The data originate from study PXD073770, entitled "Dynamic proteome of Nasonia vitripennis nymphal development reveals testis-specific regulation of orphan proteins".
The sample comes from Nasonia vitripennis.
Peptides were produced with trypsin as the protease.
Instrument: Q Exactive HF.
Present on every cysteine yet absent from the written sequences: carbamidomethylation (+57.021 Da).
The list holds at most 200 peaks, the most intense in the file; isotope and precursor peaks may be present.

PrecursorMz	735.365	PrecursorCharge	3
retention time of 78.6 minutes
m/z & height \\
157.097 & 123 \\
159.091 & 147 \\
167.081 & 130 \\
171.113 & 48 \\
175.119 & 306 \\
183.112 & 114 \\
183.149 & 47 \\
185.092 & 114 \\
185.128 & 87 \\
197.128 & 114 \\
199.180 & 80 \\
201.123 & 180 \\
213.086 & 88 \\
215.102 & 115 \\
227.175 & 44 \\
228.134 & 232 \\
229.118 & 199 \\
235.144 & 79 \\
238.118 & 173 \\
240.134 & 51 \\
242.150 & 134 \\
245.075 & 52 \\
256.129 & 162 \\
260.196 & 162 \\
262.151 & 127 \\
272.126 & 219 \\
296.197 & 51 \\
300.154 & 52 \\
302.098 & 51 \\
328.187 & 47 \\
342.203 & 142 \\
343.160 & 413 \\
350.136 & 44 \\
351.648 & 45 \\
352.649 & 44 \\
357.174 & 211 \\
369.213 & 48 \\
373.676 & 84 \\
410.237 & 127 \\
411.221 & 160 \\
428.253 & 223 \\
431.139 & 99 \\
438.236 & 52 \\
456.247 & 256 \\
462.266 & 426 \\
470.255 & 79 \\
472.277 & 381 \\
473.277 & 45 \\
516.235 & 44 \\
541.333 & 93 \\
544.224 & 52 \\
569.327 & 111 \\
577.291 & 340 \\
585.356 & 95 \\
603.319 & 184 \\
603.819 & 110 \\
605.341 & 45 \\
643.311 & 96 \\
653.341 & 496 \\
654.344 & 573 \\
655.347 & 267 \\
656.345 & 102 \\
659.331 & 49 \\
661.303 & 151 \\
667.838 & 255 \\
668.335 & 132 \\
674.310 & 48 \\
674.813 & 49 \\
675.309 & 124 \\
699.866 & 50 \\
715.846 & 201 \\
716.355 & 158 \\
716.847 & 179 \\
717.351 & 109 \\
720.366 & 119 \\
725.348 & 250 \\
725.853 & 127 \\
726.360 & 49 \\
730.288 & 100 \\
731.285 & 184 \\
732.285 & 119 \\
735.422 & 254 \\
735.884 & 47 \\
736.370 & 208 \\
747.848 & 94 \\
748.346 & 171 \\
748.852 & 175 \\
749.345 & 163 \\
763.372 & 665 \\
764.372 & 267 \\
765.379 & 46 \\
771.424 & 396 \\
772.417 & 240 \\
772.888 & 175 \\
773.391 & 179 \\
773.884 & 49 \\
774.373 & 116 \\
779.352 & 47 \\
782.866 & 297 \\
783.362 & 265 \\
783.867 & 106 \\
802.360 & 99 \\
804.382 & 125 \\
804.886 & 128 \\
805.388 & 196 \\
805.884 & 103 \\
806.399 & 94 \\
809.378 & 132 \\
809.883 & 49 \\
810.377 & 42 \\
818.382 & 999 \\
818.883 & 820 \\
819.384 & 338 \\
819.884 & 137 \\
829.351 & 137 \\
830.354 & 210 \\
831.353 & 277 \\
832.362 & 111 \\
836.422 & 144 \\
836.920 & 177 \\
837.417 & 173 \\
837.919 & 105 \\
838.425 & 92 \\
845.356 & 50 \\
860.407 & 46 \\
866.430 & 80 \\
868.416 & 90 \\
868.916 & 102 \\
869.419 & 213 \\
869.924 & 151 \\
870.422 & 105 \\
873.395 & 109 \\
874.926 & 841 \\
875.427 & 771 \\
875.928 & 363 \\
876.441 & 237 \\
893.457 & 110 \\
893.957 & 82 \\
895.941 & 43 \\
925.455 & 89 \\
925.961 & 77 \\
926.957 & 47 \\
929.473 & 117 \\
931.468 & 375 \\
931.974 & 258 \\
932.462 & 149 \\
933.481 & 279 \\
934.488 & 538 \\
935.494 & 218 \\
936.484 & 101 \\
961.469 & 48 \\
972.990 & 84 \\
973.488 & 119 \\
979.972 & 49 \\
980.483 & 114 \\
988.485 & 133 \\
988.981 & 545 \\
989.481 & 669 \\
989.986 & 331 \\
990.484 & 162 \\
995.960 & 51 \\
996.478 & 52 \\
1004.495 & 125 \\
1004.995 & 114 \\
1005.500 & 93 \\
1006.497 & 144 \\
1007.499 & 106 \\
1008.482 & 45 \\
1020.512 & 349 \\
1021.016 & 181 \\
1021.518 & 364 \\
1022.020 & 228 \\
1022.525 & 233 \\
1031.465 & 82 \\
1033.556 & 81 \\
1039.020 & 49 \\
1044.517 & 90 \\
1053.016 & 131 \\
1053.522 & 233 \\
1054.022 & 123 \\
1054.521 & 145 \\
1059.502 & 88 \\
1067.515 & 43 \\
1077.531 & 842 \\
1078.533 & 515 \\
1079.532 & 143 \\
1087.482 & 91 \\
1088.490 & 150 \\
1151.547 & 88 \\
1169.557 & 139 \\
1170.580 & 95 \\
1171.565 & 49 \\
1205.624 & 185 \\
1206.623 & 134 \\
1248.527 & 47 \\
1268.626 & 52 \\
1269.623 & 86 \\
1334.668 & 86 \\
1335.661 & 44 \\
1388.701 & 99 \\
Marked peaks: 175.119 = y1 +R; 262.151 = y2 +S; 462.266 = y4 +SI; 577.291 = y5 +D; 763.372 = y6 +W; 933.481 = y8 +GI; 1020.512 = y9 +S; 1077.531 = y10 +G; 1205.624 = y11 +K; 603.319 = y11^2; 1334.668 = y12 +E; 667.838 = y12^2; 725.348 = y13^2 +D; 782.866 = y14^2 +D; 818.382 = y15^2 +A; 874.926 = y16^2 +L; 931.468 = y17^2 +L; 988.981 = y18^2 +D; 228.134 = b3 +AGV; 343.160 = b4 +D; 456.247 = b5 +L; 569.327 = b6 +L; 373.676 = y6-NH3^2; 659.331 = y12-NH3^2; 809.378 = y15-H2O^2; 979.972 = y18-H2O^2; 438.236 = b5-H2O; 805.388 = b16-H2O^2; 428.253 = a5; 541.333 = a6; 157.097 = int(GV); 171.113 = int(GI); 183.112 = int(SI-H2O); 185.128 = int(LA); 199.180 = int(LL-CO); 201.123 = int(SI); 215.102 = int(VD); 227.175 = int(LL); 229.118 = int(DL); 245.075 = int(DE); 272.126 = int(GVD); 300.154 = int(LAD); 302.098 = int(ADD); 328.187 = int(VDL); 342.203 = int(DLL); 431.139 = int(ADDE); 159.091 = immonium W; 603.819 = y11^2 13C; 668.335 = y12^2 13C; 725.853 = y13^2 13C; 726.360 = y13^2 13C2; 764.372 = y6 13C; 765.379 = y6 13C2; 783.362 = y14^2 13C; 783.867 = y14^2 13C2; 805.884 = b16-H2O^2 13C; 809.883 = y15-H2O^2 13C; 810.377 = y15-H2O^2 13C2; 818.883 = y15^2 13C; 819.384 = y15^2 13C2; 819.884 = y15^2 13C3; 875.427 = y16^2 13C; 875.928 = y16^2 13C2; 931.974 = y17^2 13C; 980.483 = y18-H2O^2 13C; 989.481 = y18^2 13C; 989.986 = y18^2 13C2; 990.484 = y18^2 13C3; 1021.518 = y9 13C; 1022.525 = y9 13C2; 1078.533 = y10 13C; 1079.532 = y10 13C2; 1206.623 = y11 13C; 1335.661 = y12 13C
Peptide: AGVDLLADDEKGSGIWDSISR (secure, 99%)
Modified residues: none
Molecular formula: C94H150N26O35
Calculated mass: 2203.0757 Da
Bond coverage: 16 of 20
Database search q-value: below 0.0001
Organism: Nasonia vitripennis
Precursor neutral mass: 2203.073 Da
Probable co-eluting peptide: KVPTMFASGSYVYGELPDLK [z=3] - 260.196 = y2; 472.277 = y4; 585.356 = y5; 771.424 = y7; 934.488 = y8; 1006.497 = b10; 1033.556 = y9; 1268.626 = b12